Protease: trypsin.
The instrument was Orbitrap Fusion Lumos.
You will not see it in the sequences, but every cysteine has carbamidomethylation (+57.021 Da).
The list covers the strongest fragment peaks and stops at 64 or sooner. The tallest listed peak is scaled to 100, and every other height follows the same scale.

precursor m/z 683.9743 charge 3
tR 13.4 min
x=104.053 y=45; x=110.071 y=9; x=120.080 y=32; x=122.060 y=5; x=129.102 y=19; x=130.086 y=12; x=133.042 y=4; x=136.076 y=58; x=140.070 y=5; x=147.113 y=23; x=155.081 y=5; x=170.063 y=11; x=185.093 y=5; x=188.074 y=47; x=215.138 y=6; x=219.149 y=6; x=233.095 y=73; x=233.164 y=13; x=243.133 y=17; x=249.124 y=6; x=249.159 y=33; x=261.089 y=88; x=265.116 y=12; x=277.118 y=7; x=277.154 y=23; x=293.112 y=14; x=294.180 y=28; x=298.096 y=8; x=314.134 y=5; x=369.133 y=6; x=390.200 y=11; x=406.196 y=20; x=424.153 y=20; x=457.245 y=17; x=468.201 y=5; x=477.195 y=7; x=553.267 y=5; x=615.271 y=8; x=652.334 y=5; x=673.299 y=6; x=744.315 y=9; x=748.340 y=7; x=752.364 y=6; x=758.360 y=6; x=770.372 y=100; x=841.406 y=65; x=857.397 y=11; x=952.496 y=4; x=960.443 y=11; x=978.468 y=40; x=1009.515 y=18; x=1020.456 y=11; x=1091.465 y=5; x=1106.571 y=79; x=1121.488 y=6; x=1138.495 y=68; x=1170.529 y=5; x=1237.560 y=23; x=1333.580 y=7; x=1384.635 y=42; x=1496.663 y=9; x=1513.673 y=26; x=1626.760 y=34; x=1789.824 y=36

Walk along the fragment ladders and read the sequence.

In neutral form, the 3+ precursor at m/z 683.9743 has a mass of 2048.901 Da.

With water plus a proton (19.018) as the starting point, the y ladder from the C-terminus reads:
y1 147.113: +128.095 = K
y2 294.180: +147.067 = F
y3 457.245: +163.065 = Y
y 770.372: +313.127 = a gap that this step does not resolve
y 841.406: +71.034 = A
y 978.468: +137.062 = H
y 1138.495: +160.027 = C(+57.02)
y 1237.560: +99.065 = V
y 1384.635: +147.075 = F
y 1513.673: +129.038 = E
y 1626.760: +113.087 = L/I
y 1789.824: +163.064 = Y
Remainder from the last y ion to MH+: 260.08 = perhaps E + M (order unknown)

The b ions, taken from the N-terminus, build up from a proton (1.007):
b2 261.089: +260.082 = perhaps E + M (order unknown)
b3 424.153: +163.064 = Y

Together the steps give [gap 260.082]YLEFVCHA[gap 313.127]YFK, with each open stretch written as its mass. L = Leu or Ile.

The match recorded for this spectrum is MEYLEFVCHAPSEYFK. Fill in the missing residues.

260.082 Da is ME, whose residues add up to 260.083.
313.127 Da is PSE, whose residues add up to 313.127.
Whole peptide: calculated 2048.901 Da, measured 2048.901.

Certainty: secure
Annotation:
y6 770.37
b2 261.09
a2 233.10
y9 1138.50
y7 841.41
immonium Y 136.08
immonium M 104.05
y11 1384.64
y8 978.47
y14 1789.82
y13 1626.76
immonium F 120.08
y2 294.18
y12 1513.67
y10 1237.56
y1 147.11
y2-NH3 277.15
int EYL 406.20
b3 424.15
y1-H2O 129.10
int LE 243.13
y3 457.25
int EY 293.11
y1-NH3 130.09
int EY-CO 265.12
int LEF 390.20
immonium H 110.07
y12-NH3 1496.66
int CH 298.10
int EF 277.12
int PSEY 477.20
y12-H2O^2 748.34
int EF-CO 249.12
y6-H2O 752.36
int LE-CO 215.14
int CHA 369.13
int PSE 314.13
int YLEF 553.27
int PS 185.09
int VCHA 468.20
immonium C(cam) 133.04